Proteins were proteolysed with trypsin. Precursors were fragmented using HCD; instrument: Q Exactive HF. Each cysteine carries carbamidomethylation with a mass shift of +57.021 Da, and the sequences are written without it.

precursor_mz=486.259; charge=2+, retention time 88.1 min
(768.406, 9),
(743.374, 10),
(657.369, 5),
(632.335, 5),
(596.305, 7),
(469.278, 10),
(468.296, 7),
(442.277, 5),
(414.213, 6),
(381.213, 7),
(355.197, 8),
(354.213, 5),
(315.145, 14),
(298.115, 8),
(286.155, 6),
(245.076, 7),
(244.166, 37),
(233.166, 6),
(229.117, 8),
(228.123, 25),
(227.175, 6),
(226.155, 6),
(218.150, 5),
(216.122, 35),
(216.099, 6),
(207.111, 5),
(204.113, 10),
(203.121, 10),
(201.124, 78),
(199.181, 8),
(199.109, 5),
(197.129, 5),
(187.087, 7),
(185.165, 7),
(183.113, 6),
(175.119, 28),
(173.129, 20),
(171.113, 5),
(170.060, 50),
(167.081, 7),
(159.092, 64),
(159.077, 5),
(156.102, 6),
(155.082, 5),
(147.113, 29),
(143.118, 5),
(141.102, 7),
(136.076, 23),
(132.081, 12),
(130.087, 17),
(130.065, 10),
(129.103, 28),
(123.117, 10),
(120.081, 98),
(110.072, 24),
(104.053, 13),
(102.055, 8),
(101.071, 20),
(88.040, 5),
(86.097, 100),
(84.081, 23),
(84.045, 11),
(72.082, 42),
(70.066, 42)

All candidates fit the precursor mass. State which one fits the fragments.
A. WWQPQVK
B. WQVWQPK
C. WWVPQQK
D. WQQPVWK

Result: B, WQVWQPK. Matched b and y ions stand at 1 for A, 5 for B, 1 for C and 3 for D.

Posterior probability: 99%
Assigned peaks: 70.066 -> immonium P, 72.082 -> immonium V, 84.045 -> immonium Q-NH3, 84.081 -> immonium K-NH3, 101.071 -> immonium Q, 129.103 -> y1-H2O, 130.087 -> y1-NH3, 147.113 -> y1, 159.092 -> immonium W, 226.155 -> y2-H2O, 244.166 -> y2, 298.115 -> b2-NH3, 315.145 -> b2, 354.213 -> y3-H2O, 355.197 -> y3-NH3, 414.213 -> b3, 657.369 -> y5, 768.406 -> y6-NH3